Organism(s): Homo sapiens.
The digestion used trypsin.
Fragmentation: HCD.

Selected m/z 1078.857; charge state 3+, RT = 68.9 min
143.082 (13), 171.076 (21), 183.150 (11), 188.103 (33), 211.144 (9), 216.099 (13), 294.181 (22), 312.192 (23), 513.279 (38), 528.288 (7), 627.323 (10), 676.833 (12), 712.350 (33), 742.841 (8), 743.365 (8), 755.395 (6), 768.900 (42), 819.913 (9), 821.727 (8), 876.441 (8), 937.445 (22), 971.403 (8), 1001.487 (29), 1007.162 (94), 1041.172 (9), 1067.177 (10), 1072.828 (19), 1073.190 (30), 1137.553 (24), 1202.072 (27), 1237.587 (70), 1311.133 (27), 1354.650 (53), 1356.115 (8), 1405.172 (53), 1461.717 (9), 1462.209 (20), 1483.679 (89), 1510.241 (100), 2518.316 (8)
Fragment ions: 513.279 (y5) | 627.323 (y6 +N) | 937.445 (y8 +FY) | 1483.679 (y14) | 1137.553 (y21^2) | 1202.072 (y22^2 +E) | 1237.587 (y23^2 +A) | 1311.133 (y24^2 +F) | 1354.650 (y25^2 +S) | 1405.172 (y26^2 +T) | 1461.717 (y27^2 +L) | 1510.241 (y28^2 +P) | 1007.162 (y28^3) | 216.099 (b2 +NT) | 819.913 (b15^2) | 876.441 (b16^2 +L) | 743.365 (b7-H2O) | 188.103 (a2) | 1073.190 (p-NH3^3) | 183.150 (int PL-CO) | 211.144 (int PL) | 294.181 (int TPL-H2O) | 312.192 (int TPL) | 1462.209 (y27^2 13C)
Best match: NTPLTSFAEESRPHALPSSSSTFYNPPSGR (probable, 90%)
Modified residues: none | Chemical formula: C141H212N40O48 | Explained intensity: 77% | Backbone bonds with an ion: 13 of 29